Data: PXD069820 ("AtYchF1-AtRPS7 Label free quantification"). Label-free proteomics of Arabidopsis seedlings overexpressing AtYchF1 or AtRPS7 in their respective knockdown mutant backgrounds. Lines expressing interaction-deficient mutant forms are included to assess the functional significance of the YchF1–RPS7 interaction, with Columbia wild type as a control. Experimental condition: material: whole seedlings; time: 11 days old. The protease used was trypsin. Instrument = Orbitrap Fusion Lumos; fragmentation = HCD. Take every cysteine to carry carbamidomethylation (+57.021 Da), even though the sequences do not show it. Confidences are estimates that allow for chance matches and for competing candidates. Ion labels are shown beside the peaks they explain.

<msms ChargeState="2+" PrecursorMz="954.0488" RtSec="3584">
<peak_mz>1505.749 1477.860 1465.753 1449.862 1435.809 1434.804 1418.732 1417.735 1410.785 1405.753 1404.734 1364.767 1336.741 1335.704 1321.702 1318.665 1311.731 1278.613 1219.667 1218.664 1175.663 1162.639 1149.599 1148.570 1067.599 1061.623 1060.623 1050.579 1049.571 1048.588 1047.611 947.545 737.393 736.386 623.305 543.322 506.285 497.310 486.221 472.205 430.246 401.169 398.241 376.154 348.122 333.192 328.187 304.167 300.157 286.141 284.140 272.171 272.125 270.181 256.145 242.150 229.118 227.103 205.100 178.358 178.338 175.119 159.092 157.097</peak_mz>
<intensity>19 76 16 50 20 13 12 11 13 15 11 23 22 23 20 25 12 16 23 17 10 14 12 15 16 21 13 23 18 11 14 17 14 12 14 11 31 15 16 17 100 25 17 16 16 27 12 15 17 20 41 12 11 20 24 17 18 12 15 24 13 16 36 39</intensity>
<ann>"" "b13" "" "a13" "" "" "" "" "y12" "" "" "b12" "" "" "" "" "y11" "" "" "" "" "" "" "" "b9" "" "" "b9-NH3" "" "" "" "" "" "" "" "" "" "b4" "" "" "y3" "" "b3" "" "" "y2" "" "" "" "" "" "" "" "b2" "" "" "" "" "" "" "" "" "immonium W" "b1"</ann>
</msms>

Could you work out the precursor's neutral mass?
1906.083 Da, found by subtracting 1.00728 from the m/z and multiplying the difference by 2.

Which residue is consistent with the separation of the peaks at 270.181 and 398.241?
Measured gap 128.060 versus residue mass 128.059: a match to glutamine (Q).

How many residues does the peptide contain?
Its length is 16 residues.

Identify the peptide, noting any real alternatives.
[Carbamyl]-IIQVVSNRNPSLLPWK, probability 90%

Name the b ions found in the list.
b1, b2, b3, b4, b9, b12 and b13.

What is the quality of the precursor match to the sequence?
We calculate m/z 954.0467, so the error is +2.2 ppm.